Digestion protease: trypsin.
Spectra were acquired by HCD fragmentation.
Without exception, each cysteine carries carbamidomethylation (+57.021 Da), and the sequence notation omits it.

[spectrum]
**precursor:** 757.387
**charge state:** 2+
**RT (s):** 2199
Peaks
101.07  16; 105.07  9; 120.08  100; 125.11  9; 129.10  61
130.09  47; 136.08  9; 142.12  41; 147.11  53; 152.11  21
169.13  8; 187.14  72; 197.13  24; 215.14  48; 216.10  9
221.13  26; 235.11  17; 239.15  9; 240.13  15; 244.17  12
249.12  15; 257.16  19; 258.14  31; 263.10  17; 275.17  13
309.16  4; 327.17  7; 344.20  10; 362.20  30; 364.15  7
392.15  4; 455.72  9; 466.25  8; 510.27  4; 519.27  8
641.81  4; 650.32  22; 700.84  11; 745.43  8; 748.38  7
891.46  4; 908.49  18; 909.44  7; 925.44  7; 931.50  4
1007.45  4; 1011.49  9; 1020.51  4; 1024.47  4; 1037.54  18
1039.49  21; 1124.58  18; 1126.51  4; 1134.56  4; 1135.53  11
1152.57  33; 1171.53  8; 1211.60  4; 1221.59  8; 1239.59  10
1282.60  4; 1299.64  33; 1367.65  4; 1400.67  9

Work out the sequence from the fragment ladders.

The precursor at m/z 757.387 with charge 2+ has a neutral mass of 1512.759 Da.

y series, reading in from the C-terminus, initial value water plus a proton (19.018):
y1 147.11: +128.09 = K
y2 275.17: +128.06 = Q
y 745.43: +470.26 = residues left unassigned
y 908.49: +163.06 = Y
y 1037.54: +129.05 = E
y 1299.64: +262.10 = possibly D + F, or M + M (order not shown)
y 1400.67: +101.03 = T
Spacing between the final y ion and MH+: 113.10 = L/I

b series from the N-terminal end, starting value H+ (1.007):
b2 215.14: +214.13 = possibly L/I + T (order not shown)
b3 362.20: +147.06 = F
b 925.44: +563.24 = residues left unassigned
b 1039.49: +114.05 = N
b 1152.57: +113.08 = L/I
b 1239.59: +87.02 = S
b 1367.65: +128.06 = Q
What remains between the final b ion and the whole peptide (MH+, less water)? 128.11 = K

b 362.20 plus y 1037.54 differs from the neutral mass plus two protons by 115.03 = D
b 925.44 plus y 745.43 differs from the neutral mass plus two protons by 156.10 = R

The peptide matched here is LTFDEYRNISQK; its mass is calculated as 1512.757 Da. The masses do not tell L from I, so that choice is not read from the ladders.

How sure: high, 99%
Annotated peaks:
147.11	y1
275.17	y2
745.43	y6
908.49	y7
1037.54	y8
519.27	y8²⁺
1299.64	y10
650.32	y10²⁺
1400.67	y11
700.84	y11²⁺
215.14	b2
362.20	b3
925.44	b7
1039.49	b8
1152.57	b9
1239.59	b10
1367.65	b11
129.10	y1-H2O
130.09	y1-NH3
257.16	y2-H2O
258.14	y2-NH3
891.46	y7-NH3
1020.51	y8-NH3
510.27	y8-H2O²⁺
1282.60	y10-NH3
641.81	y10-NH3²⁺
197.13	b2-H2O
344.20	b3-H2O
1134.56	b9-H2O
1221.59	b10-H2O
187.14	a2
1011.49	a8
1124.58	a9
1211.60	a10
748.38	precursor-H2O²⁺
216.10	internal SQ
221.13	internal TF-CO
235.11	internal FD-CO
249.12	internal TF
263.10	internal FD
364.15	internal TFD
392.15	internal FDE
101.07	imm Q
120.08	imm F
136.08	imm Y